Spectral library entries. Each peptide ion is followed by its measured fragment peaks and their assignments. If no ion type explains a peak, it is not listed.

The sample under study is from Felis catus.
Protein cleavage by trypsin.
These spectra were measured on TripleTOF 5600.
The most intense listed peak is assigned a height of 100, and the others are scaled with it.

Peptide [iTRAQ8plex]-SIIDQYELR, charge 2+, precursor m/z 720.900
136.076 4 immonium Y
158.089 4 y1-NH3
175.117 12 y1
271.172 2 y2-NH3
288.202 20 y2
305.207 3 cleaved tag
392.251 4 b1
487.323 2 b2-H2O
505.318 9 b2
580.317 3 y4
618.402 6 b3
690.355 5 y5-H2O
691.335 3 y5-NH3
708.371 31 y5
733.433 10 b4
806.381 2 y6-NH3
823.399 5 y6
861.493 7 b5
936.463 5 y7
1024.550 2 b6
1049.545 6 y8
1136.588 67 b7-NH3
1153.588 6 b7
1440.792 100 p
Estimated confidence: 99%